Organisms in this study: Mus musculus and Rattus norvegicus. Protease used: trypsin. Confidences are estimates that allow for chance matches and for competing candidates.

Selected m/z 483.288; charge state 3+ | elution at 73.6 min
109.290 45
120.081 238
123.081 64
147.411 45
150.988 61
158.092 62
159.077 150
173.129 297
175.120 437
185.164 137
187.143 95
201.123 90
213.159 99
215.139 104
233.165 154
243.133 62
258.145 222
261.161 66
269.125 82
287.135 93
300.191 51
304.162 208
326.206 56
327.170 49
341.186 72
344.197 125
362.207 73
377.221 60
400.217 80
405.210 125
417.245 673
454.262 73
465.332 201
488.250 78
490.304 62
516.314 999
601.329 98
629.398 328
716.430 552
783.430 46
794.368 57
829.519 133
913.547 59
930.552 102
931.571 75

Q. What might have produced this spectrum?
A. TGVFITLSIVLER
Confidence: almost certain, 99%
Could also be: nothing close

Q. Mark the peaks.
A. 175.120 is y1 +R, 304.162 is y2 +E, 417.245 is y3 +L, 516.314 is y4 +V, 629.398 is y5 +I, 716.430 is y6 +S, 829.519 is y7 +L, 159.077 is b2 +TG, 258.145 is b3 +V, 405.210 is b4 +F, 158.092 is y1-NH3, 287.135 is y2-NH3, 400.217 is y3-NH3, 601.329 is b6-H2O, 377.221 is a4, 173.129 is int. LS-CO, 185.164 is int. IV-CO, 187.143 is int. IT-CO, 201.123 is int. LS, 213.159 is int. IV, 215.139 is int. IT, 233.165 is int. FI-CO, 243.133 is int. LE, 261.161 is int. FI, 300.191 is int. SIV, 344.197 is int. FIT-H2O, 362.207 is int. FIT, 120.081 is F immonium

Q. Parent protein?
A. Receptor-type tyrosine-protein phosphatase S (Ptprs, B0V2N1, Mus musculus), residues 1846 to 1858 (other genes whose proteins hold it: 10).